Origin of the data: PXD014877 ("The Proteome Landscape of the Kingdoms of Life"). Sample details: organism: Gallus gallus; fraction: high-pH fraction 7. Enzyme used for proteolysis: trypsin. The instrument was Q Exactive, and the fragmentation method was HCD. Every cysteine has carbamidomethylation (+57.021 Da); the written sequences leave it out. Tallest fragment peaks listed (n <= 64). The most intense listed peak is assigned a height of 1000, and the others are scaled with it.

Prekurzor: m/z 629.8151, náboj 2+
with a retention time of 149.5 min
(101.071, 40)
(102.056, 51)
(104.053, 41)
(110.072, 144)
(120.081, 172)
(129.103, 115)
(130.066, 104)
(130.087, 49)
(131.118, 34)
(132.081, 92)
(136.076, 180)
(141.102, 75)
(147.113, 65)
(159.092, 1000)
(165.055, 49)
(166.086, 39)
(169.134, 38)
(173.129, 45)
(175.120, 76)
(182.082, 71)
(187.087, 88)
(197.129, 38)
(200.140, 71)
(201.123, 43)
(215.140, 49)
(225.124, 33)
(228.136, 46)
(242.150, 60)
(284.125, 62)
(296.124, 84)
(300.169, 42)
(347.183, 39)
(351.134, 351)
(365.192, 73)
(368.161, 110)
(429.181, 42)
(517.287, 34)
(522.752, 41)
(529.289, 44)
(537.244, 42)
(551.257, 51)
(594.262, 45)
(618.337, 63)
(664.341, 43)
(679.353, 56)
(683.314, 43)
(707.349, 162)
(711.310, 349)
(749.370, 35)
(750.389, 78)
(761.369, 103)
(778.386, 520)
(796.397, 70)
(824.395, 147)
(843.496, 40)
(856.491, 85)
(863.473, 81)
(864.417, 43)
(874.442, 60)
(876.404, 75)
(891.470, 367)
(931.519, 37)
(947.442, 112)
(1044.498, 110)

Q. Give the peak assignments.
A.
  182.08 y1 +Y
  368.16 y2 +W
  228.14 b2 +NL
  365.19 b3 +H
  537.24 b5 +GD
  594.26 b6 +G
  707.35 b7 +L
  778.39 b8 +A
  891.47 b9 +L
  347.18 b3-H2O
  874.44 b9-NH3
  200.14 a2
  679.35 a7
  750.39 a8
  863.47 a9
  242.15 int. GLA
  300.17 int. LW
  110.07 Imm-H
  136.08 Imm-Y
  159.09 Imm-W

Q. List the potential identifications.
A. NLHGDGLALWY (98%)

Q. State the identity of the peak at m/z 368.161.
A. The ion observed at m/z 368.161 is y2. It represents the last 2 residues (WY), charge 1+.

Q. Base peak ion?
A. The peak at m/z 159.092 is Imm-W: the immonium ion of tryptophan.

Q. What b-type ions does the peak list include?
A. b2, b3, b5, b6, b7, b8 and b9.